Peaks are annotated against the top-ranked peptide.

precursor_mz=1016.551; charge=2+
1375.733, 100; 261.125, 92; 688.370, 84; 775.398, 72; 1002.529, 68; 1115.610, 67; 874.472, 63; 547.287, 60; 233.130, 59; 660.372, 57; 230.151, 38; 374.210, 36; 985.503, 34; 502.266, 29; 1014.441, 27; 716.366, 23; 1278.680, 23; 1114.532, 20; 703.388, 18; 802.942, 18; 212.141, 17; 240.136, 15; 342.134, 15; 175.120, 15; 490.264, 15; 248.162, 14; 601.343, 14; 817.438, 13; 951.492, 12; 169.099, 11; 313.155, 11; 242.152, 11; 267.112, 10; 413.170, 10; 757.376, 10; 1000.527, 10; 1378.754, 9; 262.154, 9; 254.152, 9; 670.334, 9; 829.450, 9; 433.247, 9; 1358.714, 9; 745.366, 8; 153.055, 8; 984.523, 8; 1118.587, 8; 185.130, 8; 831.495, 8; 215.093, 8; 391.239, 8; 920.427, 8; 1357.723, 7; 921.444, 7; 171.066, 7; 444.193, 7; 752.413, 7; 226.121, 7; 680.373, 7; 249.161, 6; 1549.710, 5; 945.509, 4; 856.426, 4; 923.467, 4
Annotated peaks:
- y2 +TK, 248.16
- y4 +GQ, 433.25
- y5 +G, 490.26
- y6 +G, 547.29
- y7 +I, 660.37
- y8 +D, 775.40
- y9 +V, 874.47
- y10 +Q, 1002.53
- y11 +I, 1115.61
- y12 +Y, 1278.68
- y13 +P, 1375.73
- y13++, 688.37
- y14++ +K, 752.41
- y15++ +T, 802.94
- y2-H2O, 230.15
- y10-H2O, 984.52
- y10-NH3, 985.50
- y13-H2O, 1357.72
- y13-NH3, 1358.71
- PY-CO internal, 233.13
- IQ internal, 242.15
- PY internal, 261.13
- PYI internal, 374.21
- PYIQ internal, 502.27
- PYIQV internal, 601.34
- PYIQVD internal, 716.37
Peptide candidates:
- (+42.01)-EKKTKPYIQVDIGGGQTK (confidence 90%)
Molecular formula: C90H150N24O29
Matched intensity: 73%
From protein: Endoplasmic reticulum chaperone BiP (HSPA5, P11021)
Protein positions: 121-138
Precursor neutral mass: 2031.087 Da
Order not fixed by the main ion series: E1-K3, G15-Q16, T17-K18

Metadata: The sample was sourced from Homo sapiens. Sample conditions: extract: multiplexed inhibitor bead enrichment, on-bead trypsin digestion; method: Q Exactive LC-MS/MS. Note that fragmentation was by HCD.